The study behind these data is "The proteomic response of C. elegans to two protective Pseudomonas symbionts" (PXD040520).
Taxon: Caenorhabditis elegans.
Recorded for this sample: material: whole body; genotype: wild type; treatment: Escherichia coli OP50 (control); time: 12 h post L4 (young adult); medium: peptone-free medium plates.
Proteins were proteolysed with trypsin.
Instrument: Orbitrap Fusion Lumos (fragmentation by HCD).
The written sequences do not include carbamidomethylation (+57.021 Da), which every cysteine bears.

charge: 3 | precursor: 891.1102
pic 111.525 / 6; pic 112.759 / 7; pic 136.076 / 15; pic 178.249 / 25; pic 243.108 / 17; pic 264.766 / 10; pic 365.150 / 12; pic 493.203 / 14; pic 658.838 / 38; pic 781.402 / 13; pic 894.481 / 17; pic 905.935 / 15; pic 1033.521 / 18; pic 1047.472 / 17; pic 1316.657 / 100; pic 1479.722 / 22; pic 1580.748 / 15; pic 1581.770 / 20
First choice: YSNQLAAIMVTYPSTHGVFESSIR [high, 90%]
Modified residues: none
Elemental formula: C119H183N31O37S
Monoisotopic mass: 2670.3112 Da
Error: -0.9 ppm
Share of listed intensity explained: 74%
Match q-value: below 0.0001
Precursor neutral mass: 2670.309 Da
Order not fixed by the main ion series: Y1-N3, A6-I8, M9-V10, P13-H16, G17-R24
Fragment assignments: 136.08 (imm Y), 243.11 (int NQ), 365.15 (b3), 493.20 (b4), 658.84 (y12++), 894.48 (y8), 905.94 (y16++), 1033.52 (y19++), 1316.66 (y12), 1479.72 (y13), 1580.75 (y14)